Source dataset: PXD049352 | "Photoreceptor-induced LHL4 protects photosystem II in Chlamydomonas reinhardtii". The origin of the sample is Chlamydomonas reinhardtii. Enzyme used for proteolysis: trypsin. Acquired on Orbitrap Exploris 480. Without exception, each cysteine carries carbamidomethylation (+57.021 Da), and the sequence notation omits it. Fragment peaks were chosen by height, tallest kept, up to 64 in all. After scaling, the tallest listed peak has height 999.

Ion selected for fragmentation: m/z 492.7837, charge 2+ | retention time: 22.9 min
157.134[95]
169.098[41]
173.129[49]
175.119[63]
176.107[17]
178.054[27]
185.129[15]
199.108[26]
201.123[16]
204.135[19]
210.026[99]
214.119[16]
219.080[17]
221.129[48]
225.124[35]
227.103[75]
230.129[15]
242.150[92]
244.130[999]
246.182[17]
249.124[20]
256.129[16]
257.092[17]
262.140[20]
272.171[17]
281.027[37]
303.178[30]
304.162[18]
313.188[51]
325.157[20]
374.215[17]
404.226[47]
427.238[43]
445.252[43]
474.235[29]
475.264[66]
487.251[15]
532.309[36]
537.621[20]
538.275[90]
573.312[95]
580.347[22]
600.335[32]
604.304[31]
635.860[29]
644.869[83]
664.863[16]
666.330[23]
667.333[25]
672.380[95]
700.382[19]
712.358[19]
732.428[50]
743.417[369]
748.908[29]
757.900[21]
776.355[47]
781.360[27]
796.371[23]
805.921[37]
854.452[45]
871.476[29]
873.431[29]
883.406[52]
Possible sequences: {"LQAVQAAQR": 0.99}
Modifications: none
Cleavages seen: 8 of 8
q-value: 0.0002
Protein: Uncharacterized protein (CHLRE_13g562526v5, A0A2K3CZ05)
Protein positions: 450-458
Observed mass: 983.553 Da
Residues the ladder does not order: none
Assignments: y1 = 175.119, y2 = 303.178, y3 = 374.215, y4 = 445.252, y5 = 573.312, y6 = 672.380, y7 = 743.417, y8 = 871.476, b2 = 242.150, b3 = 313.188, y8-NH3 = 854.452, b2-NH3 = 225.124